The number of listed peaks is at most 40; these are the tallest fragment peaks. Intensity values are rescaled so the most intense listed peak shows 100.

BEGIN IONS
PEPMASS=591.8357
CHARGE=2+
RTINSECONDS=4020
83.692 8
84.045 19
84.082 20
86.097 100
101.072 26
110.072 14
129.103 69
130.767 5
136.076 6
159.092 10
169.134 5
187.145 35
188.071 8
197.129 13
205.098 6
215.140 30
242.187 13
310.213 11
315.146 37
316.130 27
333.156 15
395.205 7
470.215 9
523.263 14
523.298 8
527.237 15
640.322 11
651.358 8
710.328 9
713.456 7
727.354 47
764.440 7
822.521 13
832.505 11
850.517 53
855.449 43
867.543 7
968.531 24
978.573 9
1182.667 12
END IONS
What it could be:
- LTIKSIGHQW [firm]
Elemental formula: C55H87N15O14
Intensity explained: 82%
Backbone bonds with an ion: 8 of 9
Protein match: Cytochrome c oxidase subunit 2 (MT-CO2, P00403)
Location: 95-104
Organism: Homo sapiens
Interpreted peaks:
imm. Q-NH3 84.045
imm. K-NH3 84.082
imm. L/I 86.097
imm. Q 101.072
imm. H 110.072
imm. W 159.092
a2 187.145
b2-H2O 197.129
y1 205.098
b2 215.140
internal-IK 242.187
b3-H2O 310.213
y2-H2O 315.146
y2-NH3 316.130
y2 333.156
internal-SIGH 395.205
y3 470.215
y4 527.237
y5 640.322
y6-NH3 710.328
b7 713.456
y6 727.354
a8 822.521
b8-H2O 832.505
b8 850.517
y7 855.449
y8 968.531
b9 978.573
p 1182.667

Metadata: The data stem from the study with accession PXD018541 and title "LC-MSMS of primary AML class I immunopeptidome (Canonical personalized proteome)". Origin (species): Homo sapiens. The sample: material: leukemic blasts; clinical group: acute myeloid leukemia; extract: MHC class I peptides. Protease treatment was omitted before the peptides were measured. Acquisition instrument: Q Exactive HF.